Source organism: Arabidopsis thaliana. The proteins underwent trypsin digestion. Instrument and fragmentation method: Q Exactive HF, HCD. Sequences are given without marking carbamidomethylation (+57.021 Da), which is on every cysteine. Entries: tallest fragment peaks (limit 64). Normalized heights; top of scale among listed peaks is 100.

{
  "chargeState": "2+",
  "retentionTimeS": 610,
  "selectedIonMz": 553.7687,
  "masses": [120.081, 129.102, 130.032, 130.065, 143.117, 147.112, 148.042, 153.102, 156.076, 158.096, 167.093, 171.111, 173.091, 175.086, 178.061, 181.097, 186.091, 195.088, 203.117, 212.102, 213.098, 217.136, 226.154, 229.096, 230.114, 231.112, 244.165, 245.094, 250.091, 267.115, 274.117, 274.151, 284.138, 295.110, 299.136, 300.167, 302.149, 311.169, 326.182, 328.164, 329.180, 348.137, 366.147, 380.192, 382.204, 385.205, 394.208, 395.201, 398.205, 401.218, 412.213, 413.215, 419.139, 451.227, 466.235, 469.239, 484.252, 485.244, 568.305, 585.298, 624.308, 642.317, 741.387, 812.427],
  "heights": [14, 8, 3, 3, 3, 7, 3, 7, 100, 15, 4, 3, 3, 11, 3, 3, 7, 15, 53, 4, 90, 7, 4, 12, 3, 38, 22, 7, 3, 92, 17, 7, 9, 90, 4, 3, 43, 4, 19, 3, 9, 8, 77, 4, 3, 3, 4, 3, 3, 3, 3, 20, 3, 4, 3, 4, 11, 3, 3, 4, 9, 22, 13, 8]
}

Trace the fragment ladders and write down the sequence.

The precursor at m/z 553.7687 with charge 2+ has a neutral mass of 1105.523 Da.

y series read C-terminus first; origin at water plus a proton (19.018):
y1 156.076: +137.058 = H
y2 213.098: +57.022 = G
y3 326.182: +113.084 = L/I
y4 413.215: +87.033 = S
y5 484.252: +71.037 = A
y6 585.298: +101.046 = T
y7 642.317: +57.019 = G
y8 741.387: +99.070 = V
y9 812.427: +71.040 = A
End of the y ladder to MH+: 294.10 = tentatively F + M(+15.99), or M + Y, order unknown

Reading the b ions from the N-terminus, with a proton (1.007) as the start:
b2 295.110: +294.103 = tentatively F + M(+15.99), or M + Y, order unknown
b3 366.147: +71.037 = A

Reading, N- to C-terminus: [294.103 Da]AVGTASLGH (unresolved stretches are given as masses). Each L may be isoleucine.

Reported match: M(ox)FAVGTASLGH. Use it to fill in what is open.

M(ox)F weighs 294.104, for the gap of 294.103.
Its calculated mass is 1105.523 Da, and the precursor gives 1105.523.

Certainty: 99%
Peaks accounted for: y1 = 156.076; a2 = 267.115; y2 = 213.098; b2 = 295.110; b3 = 366.147; b3-CH4SO = 302.149; b2-CH4SO = 231.112; y7 = 642.317; y4 = 413.215; y3 = 326.182; y2-H2O = 195.088; imm(F) = 120.081; y8 = 741.387; y5 = 484.252; y7-H2O = 624.308; internal AVGT = 329.180; y9 = 812.427; b3-H2O = 348.137; y6 = 585.298; internal GTA-H2O = 212.102; internal GTA = 230.114; y5-H2O = 466.235; internal AV = 171.111; internal AV-CO = 143.117; b4-CH4SO = 401.218; y4-H2O = 395.201; internal TA = 173.091